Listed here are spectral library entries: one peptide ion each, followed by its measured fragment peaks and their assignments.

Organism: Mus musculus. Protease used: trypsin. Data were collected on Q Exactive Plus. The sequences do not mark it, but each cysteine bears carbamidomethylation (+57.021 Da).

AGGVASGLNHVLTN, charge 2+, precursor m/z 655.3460
102.055/144
120.081/148
129.102/382
133.061/1000 y1
173.056/582
175.119/191
186.087/489 b3
190.082/407
215.138/153
234.108/389 y2
243.133/235
257.161/812 a4
284.086/166
285.156/341 b4
301.112/198
328.196/203
399.113/151
439.228/155
496.129/143
509.244/160
521.283/152
551.255/180
580.279/187
608.316/299
651.353/136
664.339/201
679.350/381 y6-18
732.401/299
779.367/425
792.432/237 y7-18
796.396/208
850.439/155 y8-17
864.429/154 b10
867.463/138 y8
878.435/804
954.502/197 y9
963.498/212 b11
991.516/180
1025.546/291 y10
1076.587/181 b12
Match probability: 0.99

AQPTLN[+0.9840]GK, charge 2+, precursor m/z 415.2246
60.045/163
66.500/135
70.066/528 imm. P
72.081/179
74.060/83 imm. T
84.045/142 imm. Q-17
84.081/960 imm. K-17
86.097/360 imm. L/I
89.071/1000
101.107/85 imm. K
102.055/76
105.066/366
110.071/82
129.102/721 y1-18
130.086/164 y1-17
136.075/132
147.112/205 y1
158.092/79
166.049/237
169.133/75
175.118/231
181.096/109 PT-18 internal
183.076/616 b2-17
183.148/95
199.107/128 PT internal
200.102/583 b2
204.133/214 y2
258.143/77 y5-18^2
315.675/250 y6^2
319.160/549 y3
359.240/103
427.217/211 PTLN[+0.9840] internal
432.245/230 y4
515.282/75 y5-18
533.292/120 y5
581.300/265
603.305/297
612.330/107 y6-18
630.343/587 y6
702.376/258
Match probability: 0.99

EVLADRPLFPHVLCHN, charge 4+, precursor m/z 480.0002
133.060/289 y1
136.075/213
141.101/124
155.081/123
169.097/226
175.119/371
183.113/1000
199.180/283
201.123/667 a2
235.118/235
270.120/426 y2
317.064/218
346.725/255
365.158/132
430.148/245 y3
453.750/289
467.747/453
472.583/275
482.254/215
487.918/219
510.278/262
517.280/240
520.259/132
524.287/127
525.936/472 y13^3
538.752/185
543.232/379 y4
553.309/125
563.629/274 y14^3
606.320/319
642.301/535 y5
653.827/161
666.393/133
677.361/361
692.445/327
700.375/833
703.370/261
779.363/230 y6
785.458/243
813.457/656
Match probability: 0.99

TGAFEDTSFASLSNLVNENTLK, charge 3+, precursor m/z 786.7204
173.129/88 SL-28 internal
200.138/61
201.123/135 SL internal
202.082/142 SN internal
216.098/59 NT internal
230.113/391 b3
244.165/68
260.196/63 y2
270.145/155
277.117/86 FE internal
286.140/78
315.166/128 LSN internal
361.243/57 y3
377.182/75 b4
392.145/81 FED internal
425.167/63
459.184/166 NENT internal
475.288/272 y4
506.224/73 b5
604.332/163 y5
621.253/125 b6
668.325/260
701.349/168 y6-17
718.372/835 y6
773.306/57
791.322/185 b8-18
809.329/68 b8
817.441/1000 y7
930.518/202 y8
938.386/202 b9-18
956.401/76 b9
991.414/56
1009.422/55 b10-18
1044.566/336 y9
1078.436/74
1096.449/263 b11-18
1097.470/151
1114.560/75 y10-17
1131.602/448 y10
1331.719/55 y12
Match probability: 0.99

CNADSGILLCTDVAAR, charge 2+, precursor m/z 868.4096
120.080/57
133.042/165 a1
147.112/64
175.119/196 y1
184.071/71
186.086/48 NA internal
230.059/164
246.156/44 y2
258.054/133 b2-17
275.080/411 b2
317.193/137 y3
329.091/49 b3-17
346.117/324 b3
416.260/338 y4
443.137/44 b4-18
444.115/67 b4-17
461.144/190 b4
531.288/43 y5
570.160/143
588.174/57 b6-17
605.199/53 b6
632.335/138 y6
673.260/55
701.251/54 b7-17
718.277/49 b7
725.375/41
755.162/46
792.364/585 y7
812.388/174
846.363/52
851.414/43
905.448/606 y8
1018.533/1000 y9
1020.528/44
1131.609/231 y10
1188.631/361 y11
1190.617/56
1275.661/364 y12
1390.693/354 y13
1461.738/216 y14
Match probability: 0.99